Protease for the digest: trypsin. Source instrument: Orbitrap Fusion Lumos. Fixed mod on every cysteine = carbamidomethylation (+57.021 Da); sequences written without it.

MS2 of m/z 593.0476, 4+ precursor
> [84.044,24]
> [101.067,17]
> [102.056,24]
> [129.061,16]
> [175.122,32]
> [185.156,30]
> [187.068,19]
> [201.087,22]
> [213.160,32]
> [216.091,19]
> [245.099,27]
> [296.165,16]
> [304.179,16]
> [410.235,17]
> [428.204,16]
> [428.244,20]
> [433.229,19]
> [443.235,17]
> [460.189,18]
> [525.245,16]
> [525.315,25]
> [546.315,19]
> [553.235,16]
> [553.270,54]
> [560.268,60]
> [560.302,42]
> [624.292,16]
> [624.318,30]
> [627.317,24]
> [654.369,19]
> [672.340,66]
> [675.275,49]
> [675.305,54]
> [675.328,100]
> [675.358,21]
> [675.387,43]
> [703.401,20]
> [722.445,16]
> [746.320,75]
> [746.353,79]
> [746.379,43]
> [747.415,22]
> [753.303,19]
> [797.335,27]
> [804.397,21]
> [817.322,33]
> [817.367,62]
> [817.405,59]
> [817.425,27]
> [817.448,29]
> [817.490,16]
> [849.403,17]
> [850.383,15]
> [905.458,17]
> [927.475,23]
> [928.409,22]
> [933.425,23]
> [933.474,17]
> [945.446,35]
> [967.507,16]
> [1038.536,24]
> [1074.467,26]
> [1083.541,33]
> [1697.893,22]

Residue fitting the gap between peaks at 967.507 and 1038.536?
Gap 71.029: alanine (A), residue mass 71.037.

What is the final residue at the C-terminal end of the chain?
It is arginine (R).

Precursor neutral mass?
In daltons, 2368.161, from (m/z − 1.00728) × 4.

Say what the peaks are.
84.044: imm(E-H2O); 102.056: imm(E); 175.122: y1; 213.160: b2; 296.165: int(PPT); 410.235: b4-H2O; 428.244: b4; 460.189: int(SQPM[Oxidation]); 525.315: b5; 553.270: int(PPTAGE); 560.268: y4; 672.340: b6; 675.305: y5; 746.353: y6; 817.367: y7; 849.403: y16++; 928.409: y8-NH3; 945.446: y8; 967.507: b9; 1038.536: b10; 1074.467: y9

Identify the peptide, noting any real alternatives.
VLSQPM[Oxidation]PPTAGEAEQAADQQER
Estimated probability: 0.99
Runners-up: n/a